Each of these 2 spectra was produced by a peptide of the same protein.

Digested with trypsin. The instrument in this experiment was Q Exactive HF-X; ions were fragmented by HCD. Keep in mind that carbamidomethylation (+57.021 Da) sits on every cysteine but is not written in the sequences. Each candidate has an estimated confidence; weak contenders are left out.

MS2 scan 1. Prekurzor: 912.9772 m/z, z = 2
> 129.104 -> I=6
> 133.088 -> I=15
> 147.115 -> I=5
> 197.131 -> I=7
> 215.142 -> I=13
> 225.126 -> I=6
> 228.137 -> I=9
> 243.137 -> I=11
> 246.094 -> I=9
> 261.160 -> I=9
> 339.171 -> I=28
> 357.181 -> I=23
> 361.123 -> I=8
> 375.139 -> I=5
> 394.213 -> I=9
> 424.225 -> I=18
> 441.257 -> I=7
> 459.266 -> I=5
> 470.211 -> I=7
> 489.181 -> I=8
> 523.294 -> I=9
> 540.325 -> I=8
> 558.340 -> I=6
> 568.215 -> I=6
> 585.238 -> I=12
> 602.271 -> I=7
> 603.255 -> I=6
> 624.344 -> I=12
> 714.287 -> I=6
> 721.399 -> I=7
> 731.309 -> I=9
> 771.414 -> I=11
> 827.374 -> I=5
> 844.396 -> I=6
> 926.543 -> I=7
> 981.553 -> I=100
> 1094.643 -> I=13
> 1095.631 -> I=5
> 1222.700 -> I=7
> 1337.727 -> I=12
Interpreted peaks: 981.553: y8; 339.171: b3-H2O; 357.181: b3; 424.225: y3; 1094.643: y9; 215.142: a2; 1337.727: y11; 624.344: y5; 585.238: b5-H2O; 771.414: y6; 243.137: b2; 731.309: b6; 523.294: y4; 228.137: internal-LN; 261.160: y2; 246.094: internal-NM; 489.181: internal-NMDQ; 361.123: internal-NMD; 470.211: b4-H2O; 721.399: internal-PIFTVY; 1222.700: y10; 225.126: b2-H2O; 129.104: y1-H2O; 603.255: b5; 714.287: b6-NH3; 558.340: internal-PIFTV; 844.396: b7; 827.374: b7-NH3; 147.115: y1; 459.266: internal-PIFT; 375.139: internal-MDQ
Plausible peptides:
* ELNMDQIPIFTVYNK, probability 99%

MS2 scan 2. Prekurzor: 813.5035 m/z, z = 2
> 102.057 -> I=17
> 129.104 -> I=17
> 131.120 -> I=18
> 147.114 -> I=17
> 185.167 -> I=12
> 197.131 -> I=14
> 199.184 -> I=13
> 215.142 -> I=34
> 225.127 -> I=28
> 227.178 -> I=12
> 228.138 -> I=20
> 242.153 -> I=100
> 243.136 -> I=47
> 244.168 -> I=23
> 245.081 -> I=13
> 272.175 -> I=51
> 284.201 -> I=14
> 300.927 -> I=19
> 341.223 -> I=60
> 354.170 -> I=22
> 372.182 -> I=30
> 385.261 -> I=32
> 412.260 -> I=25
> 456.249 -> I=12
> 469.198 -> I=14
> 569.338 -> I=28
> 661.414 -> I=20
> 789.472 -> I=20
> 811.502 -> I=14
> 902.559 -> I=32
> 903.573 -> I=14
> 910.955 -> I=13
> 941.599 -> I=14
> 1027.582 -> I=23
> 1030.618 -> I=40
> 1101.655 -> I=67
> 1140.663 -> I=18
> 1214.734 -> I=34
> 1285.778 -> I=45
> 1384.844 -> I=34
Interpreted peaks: 242.153: b2; 1101.655: y9; 341.223: b3; 272.175: y2; 1285.778: y11; 1030.618: y8; 1384.844: y12; 1214.734: y10; 902.559: y7; 385.261: y3; 225.127: b2-NH3; 412.260: b4; 661.414: y5; 789.472: y6; 228.138: internal-QV; 284.201: internal-VAL; 199.184: internal-LL-CO; 227.178: internal-LL
Plausible peptides:
* LQVALAQLQYLLPR, probability 99%

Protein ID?
GTPase HflX (hflX, A0AAW8RAT5, Carnobacterium divergens).

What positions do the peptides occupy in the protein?
LQVALAQLQYLLPR (123-136), ELNMDQIPIFTVYNK (305-319).

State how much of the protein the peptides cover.
Covered residues: 29/415 (7%).